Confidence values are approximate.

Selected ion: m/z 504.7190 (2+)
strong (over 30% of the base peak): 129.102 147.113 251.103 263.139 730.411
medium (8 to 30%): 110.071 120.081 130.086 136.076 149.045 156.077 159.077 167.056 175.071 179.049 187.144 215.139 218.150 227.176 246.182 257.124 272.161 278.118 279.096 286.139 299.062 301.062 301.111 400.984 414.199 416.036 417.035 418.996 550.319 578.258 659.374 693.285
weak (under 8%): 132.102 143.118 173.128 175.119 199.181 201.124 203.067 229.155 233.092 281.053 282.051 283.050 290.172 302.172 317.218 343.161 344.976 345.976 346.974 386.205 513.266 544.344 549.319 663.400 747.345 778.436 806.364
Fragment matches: 156.08 is y1; 257.12 is y2; 578.26 is y5; 693.29 is y6; 806.36 is y7; 203.07 is b2; 175.07 is a2; 110.07 is imm H; 120.08 is imm F
ID: DSLDSSFTH 0.80
Neutral mass: 1007.423 Da

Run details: Species of origin: Danio rerio. Experimental condition: material: gut; genotype: wild type. Digest: trypsin. The measurements used Orbitrap Exploris 480 as the mass spectrometer and HCD for fragmentation.